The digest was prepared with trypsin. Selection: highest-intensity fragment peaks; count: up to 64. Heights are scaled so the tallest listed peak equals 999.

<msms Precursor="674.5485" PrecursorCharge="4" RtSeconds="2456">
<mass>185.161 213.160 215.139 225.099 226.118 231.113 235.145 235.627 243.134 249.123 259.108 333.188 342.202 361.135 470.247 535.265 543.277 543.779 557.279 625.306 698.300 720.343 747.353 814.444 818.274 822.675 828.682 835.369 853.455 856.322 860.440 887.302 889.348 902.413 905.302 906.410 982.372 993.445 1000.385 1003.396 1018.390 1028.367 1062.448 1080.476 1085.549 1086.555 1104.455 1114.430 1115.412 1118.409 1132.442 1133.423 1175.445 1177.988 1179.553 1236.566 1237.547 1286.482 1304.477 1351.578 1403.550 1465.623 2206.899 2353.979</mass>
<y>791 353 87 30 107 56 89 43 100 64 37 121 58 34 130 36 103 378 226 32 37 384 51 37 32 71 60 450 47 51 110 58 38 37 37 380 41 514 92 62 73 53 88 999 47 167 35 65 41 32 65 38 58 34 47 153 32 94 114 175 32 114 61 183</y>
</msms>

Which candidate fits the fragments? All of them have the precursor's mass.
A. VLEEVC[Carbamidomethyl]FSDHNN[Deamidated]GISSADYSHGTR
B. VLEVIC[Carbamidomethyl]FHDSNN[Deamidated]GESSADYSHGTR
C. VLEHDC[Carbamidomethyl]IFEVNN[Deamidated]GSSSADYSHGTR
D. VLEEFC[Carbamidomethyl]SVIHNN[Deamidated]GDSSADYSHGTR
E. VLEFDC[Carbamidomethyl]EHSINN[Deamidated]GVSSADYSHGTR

The peptide is VLEFDC[Carbamidomethyl]EHSINN[Deamidated]GVSSADYSHGTR (E).

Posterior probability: 95%
Interpreted peaks:
213.160: b2
215.139: internal LE-CO
225.099: internal HS
235.627: y4^2+
243.134: internal LE
333.188: y3
342.202: b3
361.135: internal SSAD
470.247: y4
557.279: y5
720.343: y6
835.369: y7
906.410: y8
993.445: y9
1080.476: y10
1104.455: b20-H2O^2+
1179.553: y11
1236.566: y12
1351.578: y13
1465.623: y14
2206.899: y20
2353.979: y21